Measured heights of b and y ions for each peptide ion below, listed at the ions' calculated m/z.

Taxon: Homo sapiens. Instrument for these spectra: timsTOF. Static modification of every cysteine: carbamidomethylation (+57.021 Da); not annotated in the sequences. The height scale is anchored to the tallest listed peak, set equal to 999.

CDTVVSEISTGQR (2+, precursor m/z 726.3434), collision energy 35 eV
276.065 478 b2
360.199 739 y3
377.113 369 b3
461.247 303 y4
476.181 554 b4
548.279 639 y5
575.249 473 b5
661.363 540 y6
662.281 497 b6
790.405 346 y7
877.437 999 y8
904.408 246 b8
976.506 450 y9
991.440 246 b9
1075.574 388 y10
1176.622 284 y11

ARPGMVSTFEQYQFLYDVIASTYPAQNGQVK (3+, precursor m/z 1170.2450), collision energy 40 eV
513.260 416 b5
800.408 849 b8
841.453 641 y8
959.961 716 b16++
1004.516 241 y9
1017.475 458 b17++
1067.009 416 b18++
1105.564 466 y10
1123.551 441 b19++
1159.070 508 b20++
1192.596 475 y11
1204.578 749 b11
1253.110 566 b22++
1263.633 325 y12
1334.641 999 b23++
1376.717 466 y13
1539.737 616 b27++

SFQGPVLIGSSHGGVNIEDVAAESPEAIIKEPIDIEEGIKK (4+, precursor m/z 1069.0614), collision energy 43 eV
235.108 331 b2
352.203 353 y6++
445.313 388 y4
712.370 244 b15++
729.393 183 b7
769.392 331 b16++
816.483 188 y7
825.934 353 b17++
842.477 314 b8
890.455 384 b18++
947.968 393 b19++
961.546 428 y17++
997.503 554 b20++
1005.062 319 y18++
1033.021 327 b21++
1068.540 593 b22++
1069.583 999 y19++
1073.563 214 b11
1105.102 244 y20++
1140.620 353 y21++
1141.646 170 y10
1190.155 310 y22++
1312.189 711 y24++
1368.731 401 y25++

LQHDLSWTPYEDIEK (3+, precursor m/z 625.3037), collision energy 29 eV
379.209 679 b3
389.239 254 y3
440.719 538 b7++
447.216 791 y7++
491.243 887 b8++
494.236 467 b4
497.740 441 y8++
504.266 467 y4
539.769 411 b9++
607.320 243 b5
633.309 238 y5
634.296 401 y10++
694.352 340 b6
796.372 487 y6
816.881 365 y13++
864.399 243 b14++
880.431 832 b7
893.425 999 y7
981.479 599 b8
994.473 441 y8
1180.552 320 y9